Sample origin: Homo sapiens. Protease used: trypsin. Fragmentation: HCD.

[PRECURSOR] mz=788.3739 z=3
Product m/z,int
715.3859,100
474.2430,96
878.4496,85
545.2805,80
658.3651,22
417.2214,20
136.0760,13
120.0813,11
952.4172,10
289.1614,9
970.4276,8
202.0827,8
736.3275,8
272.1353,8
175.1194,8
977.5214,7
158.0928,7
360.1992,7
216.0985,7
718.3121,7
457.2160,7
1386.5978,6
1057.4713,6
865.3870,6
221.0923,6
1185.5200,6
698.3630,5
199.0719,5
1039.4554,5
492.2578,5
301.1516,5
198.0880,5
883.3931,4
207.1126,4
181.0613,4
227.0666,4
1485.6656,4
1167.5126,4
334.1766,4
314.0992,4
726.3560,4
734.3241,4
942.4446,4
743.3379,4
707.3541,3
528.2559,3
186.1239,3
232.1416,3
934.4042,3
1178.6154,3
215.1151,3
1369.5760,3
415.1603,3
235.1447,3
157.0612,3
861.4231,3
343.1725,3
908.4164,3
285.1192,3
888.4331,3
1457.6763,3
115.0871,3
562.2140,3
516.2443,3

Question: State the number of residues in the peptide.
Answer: 23 residues long.

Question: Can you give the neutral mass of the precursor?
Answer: 2362.100 Da, which is the difference m/z − 1.00728 multiplied by 3.

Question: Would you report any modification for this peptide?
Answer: Modifications to report: none.

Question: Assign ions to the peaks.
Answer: 175.12: y(1) +R, 232.14: y(2) +G, 289.16: y(3) +G, 360.20: y(4) +A, 417.22: y(5) +G, 474.24: y(6) +G, 545.28: y(7) +A, 658.37: y(8) +L, 715.39: y(9) +G, 878.45: y(10) +Y, 977.52: y(11) +V, 736.33: b(6), 883.39: b(7) +F, 970.43: b(8) +S, 1185.52: b(10) +SQ, 1386.60: b(12) +SN, 1485.67: b(13) +V, 743.34: b(13)^2+, 158.09: y(1)-NH3, 215.12: y(2)-NH3, 272.14: y(3)-NH3, 343.17: y(4)-NH3, 457.22: y(6)-NH3, 528.26: y(7)-NH3, 698.36: y(9)-NH3, 861.42: y(10)-NH3, 227.07: b(2)-H2O, 314.10: b(3)-H2O, 562.21: b(5)-H2O, 718.31: b(6)-H2O, 865.39: b(7)-H2O, 952.42: b(8)-H2O, 1039.46: b(9)-H2O, 1167.51: b(10)-H2O, 1369.58: b(12)-NH3, 734.32: b(13)-H2O^2+, 1457.68: a(13), 198.09: int. SQ-H2O, 202.08: int. SN, 216.10: int. SQ, 221.09: int. YG, 301.15: int. SNV, 334.18: int. YGL, 492.26: int. SFTR, 120.08: immonium F, 136.08: immonium Y

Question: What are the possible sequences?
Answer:
#1 EDSFTRFSSQSNVYGLAGGAGGR (0.99)

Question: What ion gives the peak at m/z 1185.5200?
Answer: m/z 1185.5200 represents b(10), namely the first 10 residues (EDSFTRFSSQ), charge 1+.

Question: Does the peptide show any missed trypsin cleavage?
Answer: Count: 1. Location: after R6.